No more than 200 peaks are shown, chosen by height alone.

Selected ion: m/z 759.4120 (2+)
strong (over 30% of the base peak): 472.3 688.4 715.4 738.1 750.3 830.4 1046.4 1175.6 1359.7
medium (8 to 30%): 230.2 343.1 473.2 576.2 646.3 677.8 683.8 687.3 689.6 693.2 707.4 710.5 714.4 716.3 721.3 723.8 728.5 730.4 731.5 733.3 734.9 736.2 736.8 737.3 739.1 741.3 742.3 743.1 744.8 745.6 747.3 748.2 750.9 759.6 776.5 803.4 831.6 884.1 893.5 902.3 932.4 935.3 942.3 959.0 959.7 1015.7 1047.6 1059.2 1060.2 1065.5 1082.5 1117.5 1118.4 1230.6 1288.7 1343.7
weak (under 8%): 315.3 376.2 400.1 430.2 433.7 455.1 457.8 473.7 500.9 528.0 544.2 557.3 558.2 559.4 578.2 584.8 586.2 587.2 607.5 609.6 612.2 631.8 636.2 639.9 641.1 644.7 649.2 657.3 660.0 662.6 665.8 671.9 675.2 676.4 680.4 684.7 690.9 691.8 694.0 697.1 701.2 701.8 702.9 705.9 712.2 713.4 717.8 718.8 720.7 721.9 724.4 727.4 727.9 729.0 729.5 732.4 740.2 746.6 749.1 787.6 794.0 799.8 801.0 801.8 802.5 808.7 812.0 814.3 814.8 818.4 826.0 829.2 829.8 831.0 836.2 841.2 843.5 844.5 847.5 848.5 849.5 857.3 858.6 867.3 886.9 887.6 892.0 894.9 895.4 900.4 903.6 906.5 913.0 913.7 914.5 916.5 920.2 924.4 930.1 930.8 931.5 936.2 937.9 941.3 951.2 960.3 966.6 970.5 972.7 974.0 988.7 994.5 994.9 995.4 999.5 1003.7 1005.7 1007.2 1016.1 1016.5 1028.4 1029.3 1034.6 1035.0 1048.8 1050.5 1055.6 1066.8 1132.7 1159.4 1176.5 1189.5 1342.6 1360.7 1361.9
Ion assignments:
- 472.3: y4+
- 688.4: y6+
- 803.4: y7+
- 932.4: y8+
- 1175.6: y10+
- 343.1: b1+
- 586.2: b3+
- 715.4: b4+
- 830.4: b5+
- 931.5: b6+
- 1046.4: b7+
- 1117.5: b8+
- 1230.6: b9+
- 1343.7: b10+
- 315.3: a1+
- 687.3: a4+
- 750.3: precursor-H2O++
- 473.2: y4+ 13C
- 716.3: b4+ 13C
- 1047.6: b7+ 13C
- 1176.5: y10+ 13C
Possible peptides:
1) [+229.1629]-IGWEDTDALLR 99%
Elemental formula: C65[13C]4H109N16[15N]O21
Monoisotopic mass: 1516.8088 Da
Matched intensity: 32%
Bonds covered: 9 of 10
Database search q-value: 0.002
Protein: Phospho-2-dehydro-3-deoxyheptonate aldolase, Phe-sensitive (aroG, P0AB92)
Residues: 329-339
Species: Escherichia coli
Stretches of unproven order: G2-W3

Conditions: The biological material was derived from Escherichia coli. Conditions of this sample: strain: DH5-alpha; material: cell lysate digest; medium: LB broth. enzyme=trypsin. Mass spectrometer Orbitrap Fusion, fragmentation CID. The fragment scans are low resolution (about ±0.5 m/z).